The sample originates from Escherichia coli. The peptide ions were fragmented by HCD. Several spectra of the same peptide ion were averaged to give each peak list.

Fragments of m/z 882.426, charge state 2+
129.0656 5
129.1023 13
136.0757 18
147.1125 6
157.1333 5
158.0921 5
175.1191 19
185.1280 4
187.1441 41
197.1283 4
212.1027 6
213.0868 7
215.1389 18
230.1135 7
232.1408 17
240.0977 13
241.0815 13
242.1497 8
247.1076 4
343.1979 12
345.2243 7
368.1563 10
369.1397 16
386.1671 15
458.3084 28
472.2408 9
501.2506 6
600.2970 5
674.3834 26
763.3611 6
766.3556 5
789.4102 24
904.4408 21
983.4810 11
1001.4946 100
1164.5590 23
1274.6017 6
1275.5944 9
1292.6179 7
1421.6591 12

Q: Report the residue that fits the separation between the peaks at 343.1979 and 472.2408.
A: The observed gap, 129.0429, agrees with the residue mass of glutamate (E), 129.0426.

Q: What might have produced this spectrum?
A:
- TLQEQYPN(deam)DTDLLGR	near certain

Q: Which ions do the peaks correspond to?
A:
imm Y 136.0757
y1-NH3+ 158.0921
y1+ 175.1191
a2+ 187.1441
b2-H2O+ 197.1283
int. PN(deam) 213.0868
b2+ 215.1389
y2+ 232.1408
int. LQ 242.1497
b3+ 343.1979
y3+ 345.2243
int. QEQ-H2O 368.1563
int. QEQ 386.1671
y4+ 458.3084
b4+ 472.2408
y9++ 501.2506
b5+ 600.2970
y6+ 674.3834
b6+ 763.3611
y13-H2O++ 766.3556
y7+ 789.4102
y8+ 904.4408
y9-H2O+ 983.4810
y9+ 1001.4946
y10+ 1164.5590
y11-H2O+ 1274.6017
y11-NH3+ 1275.5944
y11+ 1292.6179
y12+ 1421.6591

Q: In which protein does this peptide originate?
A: Glycogen phosphorylase (glgP, P0AC86), residues 395 to 409.